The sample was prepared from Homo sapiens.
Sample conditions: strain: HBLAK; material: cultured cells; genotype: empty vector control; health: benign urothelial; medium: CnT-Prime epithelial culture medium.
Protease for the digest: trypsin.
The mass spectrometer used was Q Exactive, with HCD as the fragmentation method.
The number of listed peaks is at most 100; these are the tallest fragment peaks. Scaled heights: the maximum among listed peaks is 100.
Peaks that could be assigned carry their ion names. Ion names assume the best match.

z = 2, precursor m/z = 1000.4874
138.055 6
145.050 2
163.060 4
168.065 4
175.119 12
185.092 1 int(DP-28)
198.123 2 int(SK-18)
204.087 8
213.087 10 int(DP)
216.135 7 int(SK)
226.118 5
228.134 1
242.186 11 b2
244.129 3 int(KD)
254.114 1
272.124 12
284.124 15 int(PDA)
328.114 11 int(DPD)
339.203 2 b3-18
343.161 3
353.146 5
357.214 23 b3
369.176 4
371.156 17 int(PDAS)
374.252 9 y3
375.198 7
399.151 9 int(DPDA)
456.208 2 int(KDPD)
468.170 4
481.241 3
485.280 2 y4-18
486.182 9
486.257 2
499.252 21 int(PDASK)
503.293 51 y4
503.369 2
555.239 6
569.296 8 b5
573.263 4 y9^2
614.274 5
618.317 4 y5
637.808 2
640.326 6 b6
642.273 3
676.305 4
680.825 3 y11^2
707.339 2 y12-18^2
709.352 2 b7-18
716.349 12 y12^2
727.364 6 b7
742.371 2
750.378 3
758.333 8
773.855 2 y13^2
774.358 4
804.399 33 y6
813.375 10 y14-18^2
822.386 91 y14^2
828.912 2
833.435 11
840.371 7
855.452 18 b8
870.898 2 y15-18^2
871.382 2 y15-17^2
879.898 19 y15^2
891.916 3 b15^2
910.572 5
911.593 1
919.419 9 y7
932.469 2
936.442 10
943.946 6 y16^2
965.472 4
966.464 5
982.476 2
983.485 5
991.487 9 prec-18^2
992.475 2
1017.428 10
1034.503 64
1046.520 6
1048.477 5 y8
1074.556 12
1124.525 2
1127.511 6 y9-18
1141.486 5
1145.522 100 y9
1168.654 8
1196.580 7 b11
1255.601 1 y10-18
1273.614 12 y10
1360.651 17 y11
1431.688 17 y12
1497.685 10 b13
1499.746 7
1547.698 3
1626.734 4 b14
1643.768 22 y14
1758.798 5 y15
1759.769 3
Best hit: IKDPDASKPEDWDERAK, high, 99%
Matched intensity: 68%
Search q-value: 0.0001
From protein: Calreticulin (CALR, P27797)
Protein positions: 208-224
Protein's organism: Homo sapiens
Order not shown by the fragments: A16-K17